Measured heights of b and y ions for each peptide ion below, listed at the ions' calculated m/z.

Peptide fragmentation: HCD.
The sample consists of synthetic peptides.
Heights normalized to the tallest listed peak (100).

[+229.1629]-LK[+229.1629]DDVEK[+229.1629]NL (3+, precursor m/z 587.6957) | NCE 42
-----
• 132.102 / 2 = y1
• 246.145 / 1 = y2
• 343.254 / 16 = b1
• 350.760 / 4 = b2^2+
• 408.273 / 47 = b3^2+
• 465.787 / 100 = b4^2+
• 515.321 / 9 = b5^2+
• 579.842 / 16 = b6^2+
• 603.403 / 19 = y3
• 709.916 / 11 = y8^2+
• 732.445 / 13 = y4
• 815.539 / 3 = b3
• 831.514 / 21 = y5
• 930.566 / 12 = b4
• 946.541 / 11 = y6
• 1029.635 / 3 = b5
• 1061.568 / 4 = y7
• 1158.677 / 4 = b6
-----

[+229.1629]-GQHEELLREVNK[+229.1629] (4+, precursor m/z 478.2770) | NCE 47
-----
• 276.658 / 17 = b3^2+
• 287.192 / 53 = b1
• 341.180 / 16 = b4^2+
• 376.276 / 21 = y1
• 398.226 / 2 = b8^3+
• 405.701 / 21 = b5^2+
• 415.250 / 100 = b2
• 437.769 / 2 = y5^2+
• 462.243 / 6 = b6^2+
• 490.319 / 22 = y2
• 494.311 / 7 = y6^2+
• 550.853 / 7 = y7^2+
• 552.309 / 13 = b3
• 589.387 / 9 = y3
• 596.835 / 1 = b8^2+
• 615.374 / 9 = y8^2+
• 679.896 / 7 = y9^2+
• 681.352 / 3 = b4
• 718.430 / 8 = y4
• 810.394 / 3 = b5
• 923.478 / 2 = b6
-----

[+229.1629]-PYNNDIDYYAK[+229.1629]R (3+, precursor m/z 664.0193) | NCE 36
-----
• 175.119 / 37 = y1
• 302.211 / 2 = y3^2+
• 383.742 / 4 = y4^2+
• 465.274 / 100 = y5^2+
• 490.286 / 13 = b2
• 522.787 / 4 = y6^2+
• 579.329 / 37 = y7^2+
• 603.414 / 4 = y3
• 604.329 / 12 = b3
• 693.864 / 4 = y9^2+
• 718.372 / 6 = b4
• 750.886 / 6 = y10^2+
• 766.477 / 6 = y4
• 832.418 / 6 = y11^2+
• 833.399 / 50 = b5
• 908.470 / 19 = b11^2+
• 929.541 / 13 = y5
• 946.483 / 6 = b6
• 1044.568 / 10 = y6
• 1061.510 / 46 = b7
• 1157.652 / 6 = y7
• 1224.573 / 6 = b8
• 1272.679 / 2 = y8
• 1500.764 / 2 = y10
• 1663.828 / 2 = y11
-----

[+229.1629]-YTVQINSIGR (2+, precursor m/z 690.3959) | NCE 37
-----
• 175.119 / 56 = y1
• 232.140 / 15 = y2
• 345.224 / 12 = y3
• 393.234 / 42 = b1
• 432.257 / 16 = y4
• 494.281 / 49 = b2
• 546.299 / 14 = y5
• 593.350 / 55 = b3
• 659.383 / 17 = y6
• 721.408 / 100 = b4
• 787.442 / 21 = y7
• 834.492 / 26 = b5
• 886.510 / 23 = y8
• 948.535 / 21 = b6
• 987.558 / 45 = y9
• 1035.567 / 18 = b7
• 1148.651 / 2 = b8
-----

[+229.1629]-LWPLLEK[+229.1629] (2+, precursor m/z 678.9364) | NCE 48
-----
• 343.254 / 100 = b1
• 376.276 / 33 = y1
• 505.318 / 17 = y2
• 529.334 / 15 = b2
• 618.402 / 14 = y3
• 626.386 / 2 = b3
• 731.486 / 5 = y4
• 739.470 / 3 = b4
• 828.539 / 15 = y5
• 1014.619 / 2 = y6
-----

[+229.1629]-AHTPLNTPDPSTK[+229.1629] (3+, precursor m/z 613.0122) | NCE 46
-----
• 219.637 / 17 = b2^2+
• 270.161 / 18 = b3^2+
• 301.207 / 55 = b1
• 318.687 / 9 = b4^2+
• 331.208 / 7 = y4^2+
• 375.229 / 6 = b5^2+
• 376.276 / 36 = y1
• 388.721 / 1 = y5^2+
• 432.250 / 4 = b6^2+
• 438.266 / 82 = b2
• 477.323 / 39 = y2
• 539.314 / 58 = b3
• 564.355 / 55 = y3
• 636.367 / 3 = b4
• 661.408 / 100 = y4
• 749.451 / 6 = b5
• 776.435 / 9 = y5
• 863.494 / 4 = b6
• 873.488 / 6 = y6
-----

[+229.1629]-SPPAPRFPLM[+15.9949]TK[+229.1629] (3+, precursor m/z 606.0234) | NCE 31
-----
• 317.202 / 83 = b1
• 418.253 / 33 = b6^2+
• 491.787 / 17 = b7^2+
• 582.345 / 33 = b4
• 701.908 / 17 = y10^2+
• 750.434 / 100 = y11^2+
• 834.496 / 17 = y5
-----